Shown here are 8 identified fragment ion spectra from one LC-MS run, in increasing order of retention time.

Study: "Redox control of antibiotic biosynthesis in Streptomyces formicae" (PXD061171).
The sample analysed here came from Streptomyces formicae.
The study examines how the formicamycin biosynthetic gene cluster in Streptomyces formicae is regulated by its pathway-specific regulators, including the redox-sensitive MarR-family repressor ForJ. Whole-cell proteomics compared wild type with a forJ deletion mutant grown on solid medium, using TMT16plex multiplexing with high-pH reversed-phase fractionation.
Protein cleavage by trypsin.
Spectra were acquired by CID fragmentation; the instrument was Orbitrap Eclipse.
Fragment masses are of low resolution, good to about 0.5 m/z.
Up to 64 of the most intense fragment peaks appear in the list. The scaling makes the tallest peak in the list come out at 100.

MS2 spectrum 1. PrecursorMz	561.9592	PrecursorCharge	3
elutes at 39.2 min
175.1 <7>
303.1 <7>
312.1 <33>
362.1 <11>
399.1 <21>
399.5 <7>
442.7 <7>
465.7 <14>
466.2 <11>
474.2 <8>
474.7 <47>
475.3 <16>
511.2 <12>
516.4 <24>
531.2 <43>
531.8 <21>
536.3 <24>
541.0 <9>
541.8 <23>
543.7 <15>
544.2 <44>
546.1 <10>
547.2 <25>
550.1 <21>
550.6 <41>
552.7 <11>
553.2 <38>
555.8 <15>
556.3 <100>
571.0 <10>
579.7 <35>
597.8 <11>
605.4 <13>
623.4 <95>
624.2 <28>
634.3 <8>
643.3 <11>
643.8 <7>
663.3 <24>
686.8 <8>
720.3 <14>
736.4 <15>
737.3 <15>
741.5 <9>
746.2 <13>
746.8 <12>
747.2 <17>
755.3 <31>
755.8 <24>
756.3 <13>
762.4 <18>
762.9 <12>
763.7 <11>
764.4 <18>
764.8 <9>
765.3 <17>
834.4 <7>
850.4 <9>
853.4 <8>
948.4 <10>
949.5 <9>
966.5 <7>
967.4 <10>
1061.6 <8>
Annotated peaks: 175.1 (y1), 312.1 (y2), 362.1 (b1), 399.1 (y3), 474.7 (b7^2+), 511.2 (y9^2+), 516.4 (b3), 531.2 (b8^2+), 536.3 (y4), 556.3 (precursor-H2O^3+), 623.4 (y5), 624.2 (y5 M+1), 643.3 (b10^2+), 663.3 (b4), 686.8 (b11^2+), 720.3 (b5), 736.4 (y6), 755.3 (b12^2+), 834.4 (b6), 850.4 (y7), 948.4 (b7), 1061.6 (b8)
Assignment: (+304.21)-GPGFGNNISHSHR (almost certain)
Formula: C66[13C]7H111N23[15N]2O21; Theoretical neutral mass: 1682.8562 Da; Mass error: -0.2 ppm; Bonds covered: 11 of 12; Species: Streptomyces formicae; Order taken from the database: P2-G3

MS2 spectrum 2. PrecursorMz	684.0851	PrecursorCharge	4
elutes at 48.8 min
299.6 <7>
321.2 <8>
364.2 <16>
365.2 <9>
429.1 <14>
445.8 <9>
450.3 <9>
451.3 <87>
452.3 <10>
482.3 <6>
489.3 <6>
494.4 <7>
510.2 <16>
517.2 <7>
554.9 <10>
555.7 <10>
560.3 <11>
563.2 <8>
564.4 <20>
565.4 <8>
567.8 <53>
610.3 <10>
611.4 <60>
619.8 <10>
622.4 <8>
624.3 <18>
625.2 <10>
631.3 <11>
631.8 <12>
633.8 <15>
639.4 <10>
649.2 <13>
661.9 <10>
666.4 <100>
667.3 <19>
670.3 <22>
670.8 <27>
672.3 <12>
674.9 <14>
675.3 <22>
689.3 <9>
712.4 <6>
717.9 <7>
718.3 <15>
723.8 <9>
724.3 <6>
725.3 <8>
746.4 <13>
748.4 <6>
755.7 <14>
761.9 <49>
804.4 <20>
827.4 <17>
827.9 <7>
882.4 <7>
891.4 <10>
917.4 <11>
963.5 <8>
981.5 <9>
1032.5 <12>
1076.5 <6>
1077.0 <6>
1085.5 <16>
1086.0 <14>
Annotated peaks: 364.2 (a1), 451.3 (y1), 452.3 (y1 M+1), 564.4 (y2), 565.4 (y2 M+1), 622.4 (b3), 633.8 (y9^2+), 670.3 (b9^2+), 725.3 (b10-H2O^2+), 748.4 (y11^2+), 827.4 (b12^2+), 882.4 (b13-H2O^2+), 891.4 (b13^2+), 981.5 (b6), 1076.5 (b17-H2O^2+), 1085.5 (b17^2+)
Assignment: (+304.21)-STEETEEQTQDAQGSEDLK(+304.21) (highly likely)
Formula: C99[13C]14H183N25[15N]4O48; Theoretical neutral mass: 2732.3121 Da; Mass error: -0.3 ppm; Bonds covered: 9 of 18; Species: Streptomyces formicae; Order taken from the database: S1-E3, E4-E6, E7-Q8, D11-A12, G14-D17

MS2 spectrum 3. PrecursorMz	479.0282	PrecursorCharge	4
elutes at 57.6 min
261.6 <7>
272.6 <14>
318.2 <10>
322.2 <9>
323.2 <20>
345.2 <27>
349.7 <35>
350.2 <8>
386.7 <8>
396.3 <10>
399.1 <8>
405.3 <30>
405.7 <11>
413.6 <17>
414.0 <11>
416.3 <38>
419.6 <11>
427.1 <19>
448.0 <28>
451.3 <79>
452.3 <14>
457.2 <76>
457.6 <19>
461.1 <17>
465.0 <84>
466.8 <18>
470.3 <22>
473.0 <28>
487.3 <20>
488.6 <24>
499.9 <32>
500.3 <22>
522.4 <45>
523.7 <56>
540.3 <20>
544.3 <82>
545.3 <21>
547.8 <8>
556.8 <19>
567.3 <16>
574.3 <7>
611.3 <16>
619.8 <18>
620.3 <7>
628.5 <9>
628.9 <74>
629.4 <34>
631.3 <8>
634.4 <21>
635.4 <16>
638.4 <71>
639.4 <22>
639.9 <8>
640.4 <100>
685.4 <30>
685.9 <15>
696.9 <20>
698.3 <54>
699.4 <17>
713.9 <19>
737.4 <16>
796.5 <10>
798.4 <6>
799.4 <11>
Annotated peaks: 345.2 (y3), 414.0 (b5^2+), 416.3 (y4), 487.3 (y5), 544.3 (y6), 545.3 (y6 M+1), 547.8 (b9-H2O^2+), 556.8 (b9^2+), 628.9 (b11^2+), 685.4 (b12^2+ or a4), 713.9 (b13^2+)
Assignment: (+304.21)-ATHVITGAGSGIGAAVAR (almost certain)
Formula: C76[13C]7H142N24[15N]2O25; Theoretical neutral mass: 1912.0815 Da; Mass error: +1.1 ppm; Bonds covered: 7 of 17; Species: Streptomyces formicae; Order taken from the database: A1-I5, T6-G9, S10-G11, V16-R18

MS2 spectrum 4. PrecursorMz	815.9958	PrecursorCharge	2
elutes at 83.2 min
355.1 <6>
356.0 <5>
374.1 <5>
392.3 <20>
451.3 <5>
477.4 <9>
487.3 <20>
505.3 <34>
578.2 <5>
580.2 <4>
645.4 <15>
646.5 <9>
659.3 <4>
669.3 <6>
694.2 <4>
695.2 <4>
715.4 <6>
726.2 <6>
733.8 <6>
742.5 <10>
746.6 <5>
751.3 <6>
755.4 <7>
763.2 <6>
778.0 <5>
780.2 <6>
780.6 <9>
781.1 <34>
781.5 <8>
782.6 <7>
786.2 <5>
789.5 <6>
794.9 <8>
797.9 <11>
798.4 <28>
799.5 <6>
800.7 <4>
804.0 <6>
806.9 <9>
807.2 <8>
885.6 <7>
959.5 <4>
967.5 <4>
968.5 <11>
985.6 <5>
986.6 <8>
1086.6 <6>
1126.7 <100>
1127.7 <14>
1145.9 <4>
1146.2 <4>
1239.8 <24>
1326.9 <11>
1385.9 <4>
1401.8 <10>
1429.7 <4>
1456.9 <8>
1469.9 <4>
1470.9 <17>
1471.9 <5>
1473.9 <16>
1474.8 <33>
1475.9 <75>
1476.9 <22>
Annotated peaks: 392.3 (b1), 477.4 (a2), 487.3 (b2-H2O), 505.3 (b2), 659.3 (b4), 715.4 (y7), 746.6 (b5), 806.9 (precursor-H2O^2+), 885.6 (y9), 1086.6 (b9), 1126.7 (y12), 1127.7 (y12 M+1), 1239.8 (y13), 1385.9 (b12), 1456.9 (b13)
Assignment: (+304.21)-SLPGSGLGLSIVAR (almost certain)
Formula: C66[13C]7H128N18[15N]2O21; Theoretical neutral mass: 1629.9738 Da; Mass error: +2.0 ppm; Bonds covered: 8 of 13; Species: Streptomyces formicae; Order taken from the database: P3-G4, G6-L7, G8-L9, S10-V12

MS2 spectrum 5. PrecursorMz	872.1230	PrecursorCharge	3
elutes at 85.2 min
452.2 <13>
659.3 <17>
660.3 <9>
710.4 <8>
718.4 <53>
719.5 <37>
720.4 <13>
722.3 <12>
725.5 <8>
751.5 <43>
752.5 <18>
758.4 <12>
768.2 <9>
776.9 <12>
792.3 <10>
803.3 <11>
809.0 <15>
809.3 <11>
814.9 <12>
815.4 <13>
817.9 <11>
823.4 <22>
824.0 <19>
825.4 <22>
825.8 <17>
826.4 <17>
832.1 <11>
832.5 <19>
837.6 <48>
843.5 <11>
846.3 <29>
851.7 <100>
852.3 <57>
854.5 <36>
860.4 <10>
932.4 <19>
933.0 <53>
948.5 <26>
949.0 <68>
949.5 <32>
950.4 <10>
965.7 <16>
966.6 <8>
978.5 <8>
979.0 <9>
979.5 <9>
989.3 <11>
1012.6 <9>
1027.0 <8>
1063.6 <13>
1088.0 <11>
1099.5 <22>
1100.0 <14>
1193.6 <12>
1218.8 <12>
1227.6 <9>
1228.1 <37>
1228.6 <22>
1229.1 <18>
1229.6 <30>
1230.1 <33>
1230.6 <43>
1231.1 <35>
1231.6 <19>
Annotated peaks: 710.4 (b10^2+), 725.5 (y13^2+), 751.5 (y7), 752.5 (y7 M+1), 758.4 (b4-H2O), 825.4 (b12^2+), 932.4 (b14^2+), 948.5 (y18^2+ or y9-NH3), 965.7 (y9), 966.6 (y9 M+1), 989.3 (b15^2+), 1063.6 (b7), 1088.0 (b17^2+), 1099.5 (y20^2+)
Assignment: (+304.21)-LWDGTGETVRDDVDIVVHAGR (almost certain)
Formula: C107[13C]7H181N31[15N]2O37; Theoretical neutral mass: 2613.3472 Da; Mass error: +0.0 ppm; Bonds covered: 8 of 20; Species: Streptomyces formicae; Order taken from the database: W2-E7, V9-R10, V13-D14, H18-R21

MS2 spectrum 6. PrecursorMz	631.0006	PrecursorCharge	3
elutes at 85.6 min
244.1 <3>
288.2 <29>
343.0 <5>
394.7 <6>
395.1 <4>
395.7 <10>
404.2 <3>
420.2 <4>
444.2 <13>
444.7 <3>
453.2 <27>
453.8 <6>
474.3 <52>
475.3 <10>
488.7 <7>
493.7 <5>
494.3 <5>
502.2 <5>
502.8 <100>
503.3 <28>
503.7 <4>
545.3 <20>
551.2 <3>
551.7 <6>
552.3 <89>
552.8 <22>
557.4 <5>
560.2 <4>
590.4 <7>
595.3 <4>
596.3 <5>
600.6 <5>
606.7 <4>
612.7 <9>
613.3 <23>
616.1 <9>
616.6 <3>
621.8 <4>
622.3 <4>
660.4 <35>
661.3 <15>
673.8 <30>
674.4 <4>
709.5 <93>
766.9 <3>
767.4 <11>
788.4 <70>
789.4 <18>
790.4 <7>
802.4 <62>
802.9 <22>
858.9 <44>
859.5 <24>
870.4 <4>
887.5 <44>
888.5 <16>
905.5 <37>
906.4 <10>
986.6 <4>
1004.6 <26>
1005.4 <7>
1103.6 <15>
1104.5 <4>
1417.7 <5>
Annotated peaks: 288.2 (y2), 394.7 (y6^2+), 395.7 (b5^2+), 404.2 (b1), 444.2 (y7^2+), 453.2 (b6^2+), 474.3 (y3), 502.8 (b7^2+), 545.3 (y4), 551.2 (y9^2+), 552.3 (b8^2+), 590.4 (b3), 616.1 (y10^2+), 660.4 (y5), 673.8 (b10^2+), 709.5 (b11^2+), 788.4 (y6), 789.4 (y6 M+1), 790.4 (b5), 802.4 (b12^2+), 858.9 (b13^2+), 870.4 (y7-NH3), 887.5 (y7), 888.5 (y7 M+1), 905.5 (b6), 906.4 (b6 M+1), 1004.6 (b7), 1005.4 (b7 M+1), 1103.6 (b8), 1104.5 (b8 M+1), 1417.7 (b11)
Assignment: (+304.21)-VADAEDVVQDAWLR (almost certain)
Formula: C77[13C]7H132N20[15N]2O27; Theoretical neutral mass: 1889.9808 Da; Mass error: -0.4 ppm; Bonds covered: 12 of 13; Species: Streptomyces formicae; Order taken from the database: A2-D3

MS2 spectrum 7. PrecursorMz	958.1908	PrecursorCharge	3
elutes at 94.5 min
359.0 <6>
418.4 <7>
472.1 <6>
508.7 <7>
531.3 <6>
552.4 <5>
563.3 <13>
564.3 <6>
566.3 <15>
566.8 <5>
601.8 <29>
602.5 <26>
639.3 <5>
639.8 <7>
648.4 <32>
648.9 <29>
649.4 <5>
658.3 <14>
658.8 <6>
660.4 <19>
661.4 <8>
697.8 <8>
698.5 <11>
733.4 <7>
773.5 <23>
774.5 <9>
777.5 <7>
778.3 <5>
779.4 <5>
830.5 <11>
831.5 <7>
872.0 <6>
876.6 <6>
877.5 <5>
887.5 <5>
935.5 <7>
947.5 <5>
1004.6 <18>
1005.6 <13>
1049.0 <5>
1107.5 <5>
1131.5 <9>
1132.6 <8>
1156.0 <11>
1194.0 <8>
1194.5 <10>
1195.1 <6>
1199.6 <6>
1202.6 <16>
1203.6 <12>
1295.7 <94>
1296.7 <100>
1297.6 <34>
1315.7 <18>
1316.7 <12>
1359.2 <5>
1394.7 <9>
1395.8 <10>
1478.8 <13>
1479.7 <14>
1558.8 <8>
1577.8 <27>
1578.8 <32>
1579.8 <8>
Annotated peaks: 418.4 (b1), 531.3 (b2), 563.3 (y5), 564.3 (y5 M+1), 566.3 (b8^2+), 601.8 (b9^2+), 639.3 (y13-H2O^2+), 648.4 (y13^2+), 658.3 (b10^2+), 660.4 (b3), 697.8 (y14^2+), 773.5 (b4), 774.5 (b4 M+1), 777.5 (y7), 830.5 (b5), 831.5 (b5 M+1), 872.0 (y17^2+), 876.6 (y8), 887.5 (b6), 947.5 (y9), 1004.6 (y10), 1005.6 (y10 M+1), 1131.5 (b8), 1132.6 (b8 M+1), 1156.0 (b20^2+), 1202.6 (b9), 1203.6 (b9 M+1), 1295.7 (y13), 1315.7 (b10), 1316.7 (b10 M+1), 1394.7 (y14), 1478.8 (b11), 1479.7 (b11 M+1), 1577.8 (b12), 1578.8 (b12 M+1)
Assignment: (+304.21)-LLELGGEDALYVPGHGAVVDAAFVR (almost certain)
Formula: C125[13C]7H207N31[15N]2O38; Theoretical neutral mass: 2871.5455 Da; Mass error: +1.8 ppm; Bonds covered: 16 of 24; Species: Streptomyces formicae; Order taken from the database: E7-D8, P13-H15, V19-D20, A21-R25

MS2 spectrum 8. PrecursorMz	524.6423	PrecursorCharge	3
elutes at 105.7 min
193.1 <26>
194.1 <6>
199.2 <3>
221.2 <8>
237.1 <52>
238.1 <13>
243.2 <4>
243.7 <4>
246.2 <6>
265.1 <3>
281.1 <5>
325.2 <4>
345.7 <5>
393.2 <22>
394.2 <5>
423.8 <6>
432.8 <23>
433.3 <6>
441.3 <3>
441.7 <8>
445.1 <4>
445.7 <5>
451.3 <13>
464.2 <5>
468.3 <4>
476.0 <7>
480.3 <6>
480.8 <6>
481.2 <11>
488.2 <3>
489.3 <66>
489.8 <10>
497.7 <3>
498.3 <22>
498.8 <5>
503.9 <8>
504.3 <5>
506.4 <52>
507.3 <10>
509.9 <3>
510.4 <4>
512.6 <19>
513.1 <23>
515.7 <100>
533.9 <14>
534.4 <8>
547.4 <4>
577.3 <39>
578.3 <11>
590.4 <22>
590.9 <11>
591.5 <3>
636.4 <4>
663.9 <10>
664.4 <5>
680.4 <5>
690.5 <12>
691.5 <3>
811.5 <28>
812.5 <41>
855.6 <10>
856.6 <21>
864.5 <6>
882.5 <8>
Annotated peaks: 246.2 (y2), 345.7 (y6^2+), 393.2 (y3), 394.2 (y3 M+1), 432.8 (b5-H2O^2+), 489.3 (b6-H2O^2+ or y4-NH3), 498.3 (b6^2+), 504.3 (y9^2+), 506.4 (y4), 507.3 (y4 M+1), 533.9 (b7^2+), 547.4 (b2-H2O), 577.3 (y5), 578.3 (y5 M+1), 590.4 (b8^2+), 663.9 (b9^2+), 680.4 (b3), 690.5 (y6), 691.5 (y6 M+1), 882.5 (b5)
Assignment: (+304.21)-IFDTTLAIFAR (almost certain)
Formula: C68[13C]7H119N15[15N]2O19; Theoretical neutral mass: 1570.9044 Da; Mass error: +0.4 ppm; Bonds covered: 7 of 10; Species: Streptomyces formicae; Order taken from the database: I1-F2, A10-R11